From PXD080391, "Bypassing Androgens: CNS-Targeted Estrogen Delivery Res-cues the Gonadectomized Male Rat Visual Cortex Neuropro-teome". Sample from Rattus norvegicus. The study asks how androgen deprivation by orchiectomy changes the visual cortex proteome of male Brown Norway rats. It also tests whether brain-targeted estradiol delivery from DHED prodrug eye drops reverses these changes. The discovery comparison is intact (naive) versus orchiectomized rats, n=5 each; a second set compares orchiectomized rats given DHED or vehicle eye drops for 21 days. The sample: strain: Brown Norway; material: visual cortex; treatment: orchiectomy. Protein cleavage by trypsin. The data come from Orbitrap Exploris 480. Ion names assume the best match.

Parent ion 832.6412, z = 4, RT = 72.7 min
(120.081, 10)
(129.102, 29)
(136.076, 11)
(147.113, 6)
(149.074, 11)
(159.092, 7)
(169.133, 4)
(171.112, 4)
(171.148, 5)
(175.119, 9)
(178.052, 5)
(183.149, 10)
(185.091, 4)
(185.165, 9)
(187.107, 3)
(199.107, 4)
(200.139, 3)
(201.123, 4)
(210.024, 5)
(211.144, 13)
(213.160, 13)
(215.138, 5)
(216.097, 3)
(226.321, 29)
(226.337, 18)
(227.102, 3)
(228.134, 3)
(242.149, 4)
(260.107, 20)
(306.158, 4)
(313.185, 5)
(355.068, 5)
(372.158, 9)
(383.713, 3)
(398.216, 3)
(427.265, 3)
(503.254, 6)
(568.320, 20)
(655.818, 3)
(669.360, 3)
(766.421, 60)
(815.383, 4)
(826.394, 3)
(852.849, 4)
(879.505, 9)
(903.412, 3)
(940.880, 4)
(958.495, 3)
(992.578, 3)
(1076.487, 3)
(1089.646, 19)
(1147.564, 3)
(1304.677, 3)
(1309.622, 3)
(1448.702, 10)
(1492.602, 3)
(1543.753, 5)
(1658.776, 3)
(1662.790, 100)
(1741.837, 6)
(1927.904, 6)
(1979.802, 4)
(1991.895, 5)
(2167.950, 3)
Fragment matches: y1 at 175.119, y6 at 568.320, y8 at 766.421, y8^2+ at 383.713, y9 at 879.505, y10 at 992.578, y11 at 1089.646, b2 at 260.107, b17^2+ at 940.880, int. PSK at 313.185, immonium F at 120.081
Peptide: MQPSKFPEEGGFGDEDETEQPLLPTPGAAPR, 0.90
Chemical formula: C145H219N37O51S
Calculated monoisotopic mass: 3326.5401 Da